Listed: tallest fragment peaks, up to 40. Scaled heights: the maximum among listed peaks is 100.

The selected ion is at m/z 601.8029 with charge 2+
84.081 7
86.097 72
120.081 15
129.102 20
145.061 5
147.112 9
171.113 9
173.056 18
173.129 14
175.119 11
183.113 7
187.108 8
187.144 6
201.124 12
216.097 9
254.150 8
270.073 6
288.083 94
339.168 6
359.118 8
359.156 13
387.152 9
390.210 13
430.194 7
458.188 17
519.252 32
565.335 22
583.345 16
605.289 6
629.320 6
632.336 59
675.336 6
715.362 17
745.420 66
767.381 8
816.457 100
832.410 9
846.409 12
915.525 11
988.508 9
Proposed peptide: DGDVALLENTR
Confidence: 0.99
Alternatives: nothing close
Modified residues: none; Formula: C49H83N15O20; Precursor error: -2.2 ppm; Intensity explained: 71%; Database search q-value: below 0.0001; Source protein: Phosphoglycerate kinase (pgk, A0A3G8M6X9); Protein positions: 109-119; Order not shown by the fragments: D1-G2, N9-T10
Peaks accounted for:
86.097 → imm(L/I)
145.061 → a2
171.113 → int VA
173.056 → b2
175.119 → y1
216.097 → int NT
270.073 → b3-H2O
288.083 → b3
359.156 → a4
387.152 → b4
390.210 → y3
430.194 → a5
458.188 → b5
519.252 → y4
632.336 → y5
745.420 → y6
816.457 → y7
915.525 → y8

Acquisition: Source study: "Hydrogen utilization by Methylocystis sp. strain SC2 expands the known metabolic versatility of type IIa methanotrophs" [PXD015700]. Source species: Methylocystis hydrogenophila. Experimental condition: strain: SC2; material: cells. The sample was digested using trypsin. Spectra from Q Exactive.